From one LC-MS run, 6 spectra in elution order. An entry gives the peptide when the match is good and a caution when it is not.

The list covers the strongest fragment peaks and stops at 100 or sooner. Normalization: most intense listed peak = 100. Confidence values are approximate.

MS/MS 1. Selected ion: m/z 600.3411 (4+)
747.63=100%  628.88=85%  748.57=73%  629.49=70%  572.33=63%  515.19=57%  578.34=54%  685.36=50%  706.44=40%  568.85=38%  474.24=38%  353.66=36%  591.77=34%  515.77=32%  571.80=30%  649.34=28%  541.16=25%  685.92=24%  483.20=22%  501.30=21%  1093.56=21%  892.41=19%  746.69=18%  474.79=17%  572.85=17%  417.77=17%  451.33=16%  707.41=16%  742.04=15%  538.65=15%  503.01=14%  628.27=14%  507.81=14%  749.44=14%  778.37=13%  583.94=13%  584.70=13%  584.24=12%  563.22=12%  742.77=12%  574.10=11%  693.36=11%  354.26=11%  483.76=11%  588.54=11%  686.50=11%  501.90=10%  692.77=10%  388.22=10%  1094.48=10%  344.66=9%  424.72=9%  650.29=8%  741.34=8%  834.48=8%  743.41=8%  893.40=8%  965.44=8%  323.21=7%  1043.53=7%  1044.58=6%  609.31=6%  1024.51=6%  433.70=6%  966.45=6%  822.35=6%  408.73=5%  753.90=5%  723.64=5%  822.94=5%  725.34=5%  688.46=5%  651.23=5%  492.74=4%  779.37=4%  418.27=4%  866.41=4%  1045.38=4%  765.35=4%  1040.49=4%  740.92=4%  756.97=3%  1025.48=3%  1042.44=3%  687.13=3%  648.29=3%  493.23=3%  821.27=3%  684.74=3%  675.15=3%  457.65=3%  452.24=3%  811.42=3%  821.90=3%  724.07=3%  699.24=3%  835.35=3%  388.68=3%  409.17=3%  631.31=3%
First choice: not identified

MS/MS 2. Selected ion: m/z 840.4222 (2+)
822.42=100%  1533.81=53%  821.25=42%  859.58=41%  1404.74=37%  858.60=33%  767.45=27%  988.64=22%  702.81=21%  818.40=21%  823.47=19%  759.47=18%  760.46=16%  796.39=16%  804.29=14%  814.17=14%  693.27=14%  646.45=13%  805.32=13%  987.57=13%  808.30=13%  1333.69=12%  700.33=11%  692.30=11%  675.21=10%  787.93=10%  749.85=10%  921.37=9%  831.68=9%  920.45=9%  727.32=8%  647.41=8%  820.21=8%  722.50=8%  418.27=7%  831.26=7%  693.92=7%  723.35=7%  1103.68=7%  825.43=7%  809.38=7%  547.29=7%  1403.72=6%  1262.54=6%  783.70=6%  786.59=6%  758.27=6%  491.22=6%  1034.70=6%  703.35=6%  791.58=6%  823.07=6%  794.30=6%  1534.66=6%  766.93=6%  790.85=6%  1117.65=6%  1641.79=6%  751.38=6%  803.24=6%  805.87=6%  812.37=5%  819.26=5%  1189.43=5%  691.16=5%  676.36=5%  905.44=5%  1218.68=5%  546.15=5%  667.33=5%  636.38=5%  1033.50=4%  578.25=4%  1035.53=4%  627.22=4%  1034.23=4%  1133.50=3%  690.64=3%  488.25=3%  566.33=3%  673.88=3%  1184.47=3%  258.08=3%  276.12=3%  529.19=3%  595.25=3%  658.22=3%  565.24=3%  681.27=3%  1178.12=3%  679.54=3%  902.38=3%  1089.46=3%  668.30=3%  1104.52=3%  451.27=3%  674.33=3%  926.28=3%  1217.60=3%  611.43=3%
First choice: [+304.2071]-GGDLLDIDTDGER (45%)
Peak labels: 674.33 (y6-H2O), 675.21 (y6-NH3), 676.36 (y6-NH3+i), 692.30 (y6), 831.68 (p-H2O^2), 902.38 (y8-H2O), 920.45 (y8), 988.64 (b7), 1033.50 (y9), 1103.68 (b8), 1104.52 (b8+i)

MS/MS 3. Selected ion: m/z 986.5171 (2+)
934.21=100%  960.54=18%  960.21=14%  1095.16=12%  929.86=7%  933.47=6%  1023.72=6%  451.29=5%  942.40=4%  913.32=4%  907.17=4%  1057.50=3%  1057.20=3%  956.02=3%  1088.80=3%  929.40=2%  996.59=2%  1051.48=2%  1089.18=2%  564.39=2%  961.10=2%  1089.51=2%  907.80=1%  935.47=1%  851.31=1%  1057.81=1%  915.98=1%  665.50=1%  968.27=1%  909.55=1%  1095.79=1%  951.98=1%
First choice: no confident match

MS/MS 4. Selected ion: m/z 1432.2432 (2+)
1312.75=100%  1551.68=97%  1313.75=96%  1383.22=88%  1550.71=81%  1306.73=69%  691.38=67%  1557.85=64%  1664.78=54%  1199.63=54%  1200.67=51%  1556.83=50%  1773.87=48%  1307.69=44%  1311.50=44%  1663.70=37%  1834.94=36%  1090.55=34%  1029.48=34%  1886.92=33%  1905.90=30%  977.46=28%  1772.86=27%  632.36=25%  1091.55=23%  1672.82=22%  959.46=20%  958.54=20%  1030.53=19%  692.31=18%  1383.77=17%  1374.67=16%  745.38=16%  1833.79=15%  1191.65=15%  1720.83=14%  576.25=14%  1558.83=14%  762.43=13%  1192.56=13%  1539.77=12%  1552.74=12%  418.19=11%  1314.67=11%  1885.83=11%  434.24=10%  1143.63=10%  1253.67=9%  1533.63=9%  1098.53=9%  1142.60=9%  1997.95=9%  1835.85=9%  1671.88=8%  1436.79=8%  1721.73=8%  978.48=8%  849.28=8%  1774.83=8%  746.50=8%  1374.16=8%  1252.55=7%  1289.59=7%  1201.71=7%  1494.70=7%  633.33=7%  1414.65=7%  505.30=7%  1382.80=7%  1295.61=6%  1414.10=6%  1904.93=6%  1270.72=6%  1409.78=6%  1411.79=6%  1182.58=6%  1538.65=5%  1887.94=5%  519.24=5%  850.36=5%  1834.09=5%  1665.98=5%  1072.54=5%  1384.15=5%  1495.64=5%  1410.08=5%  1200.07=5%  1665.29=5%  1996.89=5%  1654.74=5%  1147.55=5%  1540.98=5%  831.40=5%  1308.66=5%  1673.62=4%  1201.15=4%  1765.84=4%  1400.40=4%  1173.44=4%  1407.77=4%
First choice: not identified

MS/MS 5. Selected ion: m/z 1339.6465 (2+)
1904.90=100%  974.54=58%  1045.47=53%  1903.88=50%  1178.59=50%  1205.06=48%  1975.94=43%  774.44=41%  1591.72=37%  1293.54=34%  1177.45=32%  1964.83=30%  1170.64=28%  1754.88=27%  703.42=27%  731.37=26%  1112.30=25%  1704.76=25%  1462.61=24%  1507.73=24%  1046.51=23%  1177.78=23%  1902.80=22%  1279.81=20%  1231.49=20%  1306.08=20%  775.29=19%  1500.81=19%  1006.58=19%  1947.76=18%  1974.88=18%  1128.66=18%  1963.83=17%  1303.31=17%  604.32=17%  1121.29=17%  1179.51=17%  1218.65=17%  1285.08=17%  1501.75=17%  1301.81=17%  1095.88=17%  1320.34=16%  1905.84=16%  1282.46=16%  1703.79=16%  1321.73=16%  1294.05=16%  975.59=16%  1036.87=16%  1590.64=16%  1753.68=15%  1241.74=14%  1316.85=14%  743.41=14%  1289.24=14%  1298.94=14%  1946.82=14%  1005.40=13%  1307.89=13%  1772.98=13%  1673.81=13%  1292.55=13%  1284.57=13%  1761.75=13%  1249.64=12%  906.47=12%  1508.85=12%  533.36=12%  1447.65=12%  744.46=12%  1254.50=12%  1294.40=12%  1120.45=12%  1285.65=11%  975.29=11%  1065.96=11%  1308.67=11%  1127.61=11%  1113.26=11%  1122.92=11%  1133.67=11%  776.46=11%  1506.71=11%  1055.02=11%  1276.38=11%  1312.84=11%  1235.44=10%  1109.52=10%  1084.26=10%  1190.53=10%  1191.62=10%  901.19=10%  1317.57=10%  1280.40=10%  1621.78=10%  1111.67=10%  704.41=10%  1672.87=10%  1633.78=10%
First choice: none found

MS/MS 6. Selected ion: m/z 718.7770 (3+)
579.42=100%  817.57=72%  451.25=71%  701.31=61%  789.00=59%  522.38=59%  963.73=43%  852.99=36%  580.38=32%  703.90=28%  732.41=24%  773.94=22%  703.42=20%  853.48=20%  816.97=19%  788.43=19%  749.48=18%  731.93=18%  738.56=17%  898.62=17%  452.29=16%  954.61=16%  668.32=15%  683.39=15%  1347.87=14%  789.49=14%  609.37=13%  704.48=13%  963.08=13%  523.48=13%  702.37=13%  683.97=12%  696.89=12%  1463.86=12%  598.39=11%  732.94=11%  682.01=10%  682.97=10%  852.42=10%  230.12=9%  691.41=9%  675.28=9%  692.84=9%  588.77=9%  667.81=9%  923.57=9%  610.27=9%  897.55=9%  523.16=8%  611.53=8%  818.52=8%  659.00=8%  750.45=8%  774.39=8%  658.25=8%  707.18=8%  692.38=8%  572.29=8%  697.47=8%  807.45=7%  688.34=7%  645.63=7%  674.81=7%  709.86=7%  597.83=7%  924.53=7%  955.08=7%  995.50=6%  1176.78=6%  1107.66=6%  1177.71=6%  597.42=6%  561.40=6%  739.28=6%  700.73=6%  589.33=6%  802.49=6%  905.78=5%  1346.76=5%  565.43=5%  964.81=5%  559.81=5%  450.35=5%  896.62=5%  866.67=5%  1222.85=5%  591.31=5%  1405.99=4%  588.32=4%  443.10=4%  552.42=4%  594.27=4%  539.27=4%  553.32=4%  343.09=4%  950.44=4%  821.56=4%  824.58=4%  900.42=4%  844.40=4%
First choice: no reliable match

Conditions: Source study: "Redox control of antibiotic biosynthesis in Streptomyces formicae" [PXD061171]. Biological source: Streptomyces formicae. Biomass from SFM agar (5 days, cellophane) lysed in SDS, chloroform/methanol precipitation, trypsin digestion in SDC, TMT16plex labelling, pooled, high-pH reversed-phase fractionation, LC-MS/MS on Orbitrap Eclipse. Digested with trypsin. Instrument: Orbitrap Eclipse (fragmentation by CID). The fragment scans are low resolution (about ±0.5 m/z).